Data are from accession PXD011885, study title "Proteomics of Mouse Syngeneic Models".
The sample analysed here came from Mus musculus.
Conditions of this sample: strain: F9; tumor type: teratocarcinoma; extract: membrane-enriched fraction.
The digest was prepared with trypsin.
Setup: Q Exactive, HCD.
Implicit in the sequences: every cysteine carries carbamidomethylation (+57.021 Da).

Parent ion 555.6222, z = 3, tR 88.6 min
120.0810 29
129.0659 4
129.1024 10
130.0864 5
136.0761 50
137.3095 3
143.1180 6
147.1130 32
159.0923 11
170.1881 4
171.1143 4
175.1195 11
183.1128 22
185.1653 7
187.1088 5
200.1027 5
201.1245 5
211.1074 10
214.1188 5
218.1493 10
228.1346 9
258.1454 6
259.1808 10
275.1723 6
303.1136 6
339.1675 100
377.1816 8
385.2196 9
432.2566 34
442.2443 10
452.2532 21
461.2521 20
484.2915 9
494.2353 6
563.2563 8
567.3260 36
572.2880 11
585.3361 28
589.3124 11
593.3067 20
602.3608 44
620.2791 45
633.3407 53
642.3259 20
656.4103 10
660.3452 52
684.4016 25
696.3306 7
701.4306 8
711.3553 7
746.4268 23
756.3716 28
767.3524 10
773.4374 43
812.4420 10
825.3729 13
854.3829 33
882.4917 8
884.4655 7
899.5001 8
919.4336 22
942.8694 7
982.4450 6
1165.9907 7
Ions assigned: 147.1130 y1 | 218.1493 y2 | 633.3407 y6 | 746.4268 y7 | 214.1188 b2 | 593.3067 b5 | 756.3716 b6 | 919.4336 b7 | 129.1024 y1-H2O | 130.0864 y1-NH3 | 201.1245 y2-NH3 | 303.1136 GNM internal | 494.2353 NIHE internal | 136.0761 Imm-Y
Interpretation: VNIHEYYLGNMLAK - 0.99
Elemental formula: C76H117N19O21S
Calculated mass: 1663.8392 Da
Precursor mass error: +3.3 ppm
Intensity explained: 25%
Bond coverage: 7 of 13
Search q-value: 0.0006
From protein: Endoplasmic reticulum lectin 1 (Erlec1, Q8VEH8)
Precursor neutral mass: 1663.845 Da
Stretches of unproven order: V1-N2, I3-E5, G9-L12